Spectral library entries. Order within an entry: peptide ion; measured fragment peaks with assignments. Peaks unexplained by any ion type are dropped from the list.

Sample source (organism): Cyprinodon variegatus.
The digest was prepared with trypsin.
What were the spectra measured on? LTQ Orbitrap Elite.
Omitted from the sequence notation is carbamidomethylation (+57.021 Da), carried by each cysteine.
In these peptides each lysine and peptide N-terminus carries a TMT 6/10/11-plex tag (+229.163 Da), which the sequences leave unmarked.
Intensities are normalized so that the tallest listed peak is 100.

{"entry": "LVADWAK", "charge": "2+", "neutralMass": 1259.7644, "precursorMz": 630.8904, "Mz": [159.091, 230.170, 315.259, 343.254, 376.276, 414.328, 442.324, 447.313, 513.358, 628.386, 633.389, 748.412, 814.460, 819.454, 918.516, 1260.773], "relInt": [4, 100, 25, 50, 26, 5, 20, 11, 6, 43, 19, 5, 6, 8, 6, 26], "assignment": ["immonium W", "cleaved tag", "a1", "b1", "y1", "a2", "b2", "y2", "b3", "b4", "y3", "y4", "b5", "y5", "y6", "prec"]}
Reliability: very high

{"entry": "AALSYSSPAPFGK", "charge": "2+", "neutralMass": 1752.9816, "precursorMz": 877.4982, "Mz": [136.076, 230.170, 273.213, 301.207, 344.249, 372.244, 376.275, 433.298, 457.333, 485.329, 544.367, 554.350, 572.359, 580.370, 677.418, 735.427, 822.449, 845.504, 891.474], "relInt": [6, 98, 18, 41, 17, 60, 10, 19, 11, 31, 9, 12, 37, 8, 100, 19, 25, 16, 18], "assignment": ["immonium Y", "cleaved tag", "a1", "b1", "a2", "b2", "y1", "y2", "a3", "b3", "a4", "b4-H2O", "b4", "y3", "y4", "b5", "b6", "y6", "b7-H2O"]}
Reliability: very high

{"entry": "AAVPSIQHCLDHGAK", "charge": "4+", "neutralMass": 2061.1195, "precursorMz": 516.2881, "Mz": [101.070, 110.071, 133.043, 157.097, 167.082, 185.092, 195.088, 225.098, 230.170, 253.093, 266.124, 270.102, 273.212, 298.097, 301.207, 344.249, 372.244, 376.276, 379.209, 389.149, 411.181, 426.155, 426.234, 443.318, 447.312, 471.313, 504.334, 526.207, 568.366, 627.401, 637.386, 638.824, 641.393, 655.396, 711.373, 739.386, 740.486, 756.420, 768.480, 869.504, 896.538, 1011.524, 1029.533, 1166.590, 1277.632], "relInt": [7, 63, 2, 4, 4, 5, 2, 3, 39, 3, 5, 3, 6, 12, 23, 14, 82, 21, 2, 3, 2, 3, 2, 18, 17, 100, 59, 11, 4, 9, 11, 2, 36, 36, 2, 2, 5, 14, 6, 9, 6, 4, 27, 14, 11], "assignment": ["immonium Q", "immonium H", "immonium C(cam)", "internal PS-CO", "internal PS-H2O", "internal PS", "internal HG", "internal DH-CO", "cleaved tag", "internal DH", "internal QH", "internal HC-CO", "a1", "internal HC", "b1", "a2", "b2", "y1", "internal IQH", "internal CLD", "internal HCL", "internal QHC", "internal PSIQ", "a3", "y2", "b3", "y3", "internal HCLD", "b4", "a5", "b5-H2O", "y9-H2O++", "y4", "b5", "b11++", "y5-NH3", "a6", "y5", "b6", "y6", "b7", "y7-H2O", "y7", "y8", "y9-NH3"]}
Reliability: very high